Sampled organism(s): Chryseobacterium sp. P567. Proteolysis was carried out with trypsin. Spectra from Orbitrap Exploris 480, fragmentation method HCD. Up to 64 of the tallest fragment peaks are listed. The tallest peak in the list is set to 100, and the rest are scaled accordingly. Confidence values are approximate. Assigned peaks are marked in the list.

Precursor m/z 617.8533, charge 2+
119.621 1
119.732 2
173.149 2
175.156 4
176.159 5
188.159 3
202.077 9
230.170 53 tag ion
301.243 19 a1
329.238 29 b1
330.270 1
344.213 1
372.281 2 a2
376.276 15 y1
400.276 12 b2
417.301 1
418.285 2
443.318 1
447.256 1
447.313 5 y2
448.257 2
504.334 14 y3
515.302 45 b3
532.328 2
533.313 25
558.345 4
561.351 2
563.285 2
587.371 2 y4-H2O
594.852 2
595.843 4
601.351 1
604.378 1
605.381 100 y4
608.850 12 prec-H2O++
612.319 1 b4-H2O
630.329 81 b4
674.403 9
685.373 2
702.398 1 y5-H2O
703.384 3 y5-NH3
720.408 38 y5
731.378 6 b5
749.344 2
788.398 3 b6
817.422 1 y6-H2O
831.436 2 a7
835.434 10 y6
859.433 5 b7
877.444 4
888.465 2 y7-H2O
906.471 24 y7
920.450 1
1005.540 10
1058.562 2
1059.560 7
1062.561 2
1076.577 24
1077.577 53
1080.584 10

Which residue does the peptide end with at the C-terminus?
K, that is, lysine.

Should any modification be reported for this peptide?
Yes. Modification list: a TMT 6/10/11-plex tag on the N-terminus, deamidation on N4 and a TMT 6/10/11-plex tag on K8.

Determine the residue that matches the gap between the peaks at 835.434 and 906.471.
Gap 71.037: alanine (A), residue mass 71.037.

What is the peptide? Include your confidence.
1) (tmt)-VADN(deam)TGAK(tmt)	confident, 99%

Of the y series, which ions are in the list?
y1, y2, y3, y4, y5, y6 and y7.

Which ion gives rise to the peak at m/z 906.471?
mz=906.471; ion=y7; description=the last 7 residues (ADNTGAK), charge 1+

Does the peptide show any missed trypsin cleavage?
Zero missed sites.